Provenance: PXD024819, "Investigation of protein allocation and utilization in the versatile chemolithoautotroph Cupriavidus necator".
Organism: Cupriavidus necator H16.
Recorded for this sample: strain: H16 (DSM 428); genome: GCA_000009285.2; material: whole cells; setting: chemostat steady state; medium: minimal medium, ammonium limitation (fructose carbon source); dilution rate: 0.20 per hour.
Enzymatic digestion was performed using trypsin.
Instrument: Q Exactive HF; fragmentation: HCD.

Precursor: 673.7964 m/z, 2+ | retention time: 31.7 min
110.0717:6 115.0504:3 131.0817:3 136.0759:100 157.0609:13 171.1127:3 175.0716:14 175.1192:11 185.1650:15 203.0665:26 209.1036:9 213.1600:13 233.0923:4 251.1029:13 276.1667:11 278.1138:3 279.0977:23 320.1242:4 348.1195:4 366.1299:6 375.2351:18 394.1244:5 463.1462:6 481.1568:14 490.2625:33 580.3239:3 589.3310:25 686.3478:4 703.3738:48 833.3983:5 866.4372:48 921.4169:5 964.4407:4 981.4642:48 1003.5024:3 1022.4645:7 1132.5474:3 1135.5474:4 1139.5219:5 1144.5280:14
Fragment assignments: y(1) +R = 175.12 | y(2) +T = 276.17 | y(3) +V = 375.24 | y(4) +D = 490.26 | y(5) +V = 589.33 | y(6) +N = 703.37 | y(7) +Y = 866.44 | y(8) +D = 981.46 | y(9) +Y = 1144.53 | b(2) +SD = 203.07 | b(3) +Y = 366.13 | b(4) +D = 481.16 | y(6)-NH3 = 686.35 | y(8)-NH3 = 964.44 | b(3)-H2O = 348.12 | b(4)-H2O = 463.15 | a(2) = 175.07 | internal DY-CO = 251.10 | internal YN = 278.11 | internal DY = 279.10 | internal DYD = 394.12 | Y immonium = 136.08
Sequence: SDYDYNVDVTR
Estimated confidence: 0.99
Other candidates: none close
Formula: C57H83N15O23
Calculated mass: 1345.5786 Da
Precursor error: -0.3 ppm
Intensity explained: 82%
Backbone bonds with an ion: 9 of 10
Protein match: Fructose-bisphosphate aldolase, plasmid (cbbAP, Q59101)
Species: Cupriavidus necator
Stretches of unproven order: S1-D2